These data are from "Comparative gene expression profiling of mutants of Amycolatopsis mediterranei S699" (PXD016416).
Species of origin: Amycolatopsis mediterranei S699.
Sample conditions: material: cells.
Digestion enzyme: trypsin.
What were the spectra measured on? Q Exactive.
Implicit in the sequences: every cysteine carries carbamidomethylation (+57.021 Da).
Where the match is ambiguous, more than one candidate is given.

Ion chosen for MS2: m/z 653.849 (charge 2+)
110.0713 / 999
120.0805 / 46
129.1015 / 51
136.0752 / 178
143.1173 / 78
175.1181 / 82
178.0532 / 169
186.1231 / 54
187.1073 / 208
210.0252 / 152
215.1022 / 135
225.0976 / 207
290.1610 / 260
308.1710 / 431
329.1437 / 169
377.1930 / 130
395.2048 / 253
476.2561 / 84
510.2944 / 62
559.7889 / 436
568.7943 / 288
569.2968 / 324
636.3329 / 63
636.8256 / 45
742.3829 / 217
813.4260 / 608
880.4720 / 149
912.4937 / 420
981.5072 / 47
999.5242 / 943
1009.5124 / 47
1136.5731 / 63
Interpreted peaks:
y1 +R 175.1181
y6 742.3829
y7 +A 813.4260
y8 +V 912.4937
y9 +S 999.5242
y10 +H 1136.5731
y10++ 568.7943
b3 +GIH 308.1710
b4 +S 395.2048
y9-H2O 981.5072
y10-H2O++ 559.7889
b3-H2O 290.1610
b4-H2O 377.1930
b5-H2O 476.2561
a2 143.1173
internal SV 187.1073
internal HS 225.0976
Imm-H 110.0713
Imm-F 120.0805
y10++ M+1 569.2968
Match: GIHSVASFFVSR (confident)
Modified residues: none
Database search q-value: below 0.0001
Protein's organism: Amycolatopsis mediterranei
Residues the ladder does not order: G1-I2, S7-S11